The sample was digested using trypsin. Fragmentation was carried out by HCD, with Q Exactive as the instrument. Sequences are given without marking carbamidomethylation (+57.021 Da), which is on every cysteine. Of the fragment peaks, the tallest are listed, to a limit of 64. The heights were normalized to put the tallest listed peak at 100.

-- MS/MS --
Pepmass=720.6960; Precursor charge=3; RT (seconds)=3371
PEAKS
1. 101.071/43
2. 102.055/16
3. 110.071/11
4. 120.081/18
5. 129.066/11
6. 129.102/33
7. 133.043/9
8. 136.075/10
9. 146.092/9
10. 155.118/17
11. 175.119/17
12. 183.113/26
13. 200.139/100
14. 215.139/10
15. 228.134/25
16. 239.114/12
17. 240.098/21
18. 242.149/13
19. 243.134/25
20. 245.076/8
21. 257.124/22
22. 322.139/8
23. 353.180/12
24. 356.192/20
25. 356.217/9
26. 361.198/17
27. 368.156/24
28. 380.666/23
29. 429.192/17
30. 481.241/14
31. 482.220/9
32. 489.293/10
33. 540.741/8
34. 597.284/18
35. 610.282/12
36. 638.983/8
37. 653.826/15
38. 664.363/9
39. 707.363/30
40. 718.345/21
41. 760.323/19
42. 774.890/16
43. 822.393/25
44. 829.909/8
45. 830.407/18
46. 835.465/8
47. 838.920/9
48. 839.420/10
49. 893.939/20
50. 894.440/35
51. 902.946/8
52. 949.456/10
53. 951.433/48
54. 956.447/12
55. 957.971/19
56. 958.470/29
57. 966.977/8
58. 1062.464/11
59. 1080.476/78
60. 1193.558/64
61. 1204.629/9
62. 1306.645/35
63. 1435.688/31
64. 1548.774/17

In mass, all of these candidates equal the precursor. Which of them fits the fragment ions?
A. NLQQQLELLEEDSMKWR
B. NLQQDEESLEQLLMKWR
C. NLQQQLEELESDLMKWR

A - NLQQQLELLEEDSMKWR. Counting the matched b and y ions gives 21 for A, 8 for B and 14 for C.

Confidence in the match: 99%
Fragment assignments:
m/z 175.119: y1
m/z 361.198: y2
m/z 489.293: y3
m/z 707.363: y5
m/z 822.393: y6
m/z 951.433: y7
m/z 1080.476: y8
m/z 540.741: y8++
m/z 1193.558: y9
m/z 597.284: y9++
m/z 1306.645: y10
m/z 653.826: y10++
m/z 1435.688: y11
m/z 718.345: y11++
m/z 1548.774: y12
m/z 774.890: y12++
m/z 838.920: y13++
m/z 902.946: y14++
m/z 966.977: y15++
m/z 228.134: b2
m/z 356.192: b3
m/z 1062.464: y8-H2O
m/z 829.909: y13-H2O++
m/z 830.407: y13-NH3++
m/z 893.939: y14-H2O++
m/z 894.440: y14-NH3++
m/z 957.971: y15-H2O++
m/z 958.470: y15-NH3++
m/z 200.139: a2
m/z 215.139: int LE-CO
m/z 242.149: int LQ
m/z 243.134: int LE
m/z 245.076: int ED
m/z 257.124: int QQ
m/z 356.217: int LEL
m/z 101.071: imm Q
m/z 102.055: imm E
m/z 839.420: y13++ M+1